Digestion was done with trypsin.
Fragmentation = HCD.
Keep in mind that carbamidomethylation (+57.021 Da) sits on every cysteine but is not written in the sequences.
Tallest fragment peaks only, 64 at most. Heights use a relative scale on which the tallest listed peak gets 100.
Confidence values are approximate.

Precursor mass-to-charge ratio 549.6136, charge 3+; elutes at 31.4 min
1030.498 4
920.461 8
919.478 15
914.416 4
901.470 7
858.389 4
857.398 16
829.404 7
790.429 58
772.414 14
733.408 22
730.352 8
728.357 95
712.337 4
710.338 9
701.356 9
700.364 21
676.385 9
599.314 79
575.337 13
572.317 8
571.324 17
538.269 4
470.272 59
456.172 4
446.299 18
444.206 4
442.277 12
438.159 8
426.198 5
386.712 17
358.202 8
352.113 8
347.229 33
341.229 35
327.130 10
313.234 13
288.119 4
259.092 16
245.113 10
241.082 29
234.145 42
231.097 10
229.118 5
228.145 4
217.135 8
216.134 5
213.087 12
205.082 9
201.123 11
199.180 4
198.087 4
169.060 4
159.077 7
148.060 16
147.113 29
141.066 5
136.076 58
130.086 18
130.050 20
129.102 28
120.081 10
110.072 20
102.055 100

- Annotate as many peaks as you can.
  147.113: y1
234.145: y2
347.229: y3
446.299: y4
575.337: y5
676.385: y6
733.408: y7
790.429: y8
919.478: y9
228.145: b2
341.229: b3
470.272: b4
599.314: b5
728.357: b6
857.398: b7
914.416: b8
129.102: y1-H2O
130.086: y1-NH3
216.134: y2-H2O
358.202: y7-H2O++
772.414: y8-H2O
386.712: y8-H2O++
901.470: y9-H2O
1030.498: y10-H2O
313.234: a3
442.277: a4
571.324: a5
700.364: a6
829.404: a7
141.066: internal GT-H2O
159.077: internal GT
201.123: internal LS
213.087: internal TE-H2O
229.118: internal EV
231.097: internal TE
241.082: internal EE-H2O
259.092: internal EE
288.119: internal GTE
102.055: Imm-E

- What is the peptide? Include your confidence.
  RALEEEEGGTEVLSK - 0.99

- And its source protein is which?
  tRNA-dihydrouridine(16/17) synthase [NAD(P)(+)]-like (DUS1L, Q6P1R4), residues 356 to 370.

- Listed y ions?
  y1, y2, y3, y4, y5, y6, y7, y8 and y9.

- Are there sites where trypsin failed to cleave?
  The enzyme failed to cut after R1, giving a count of 1.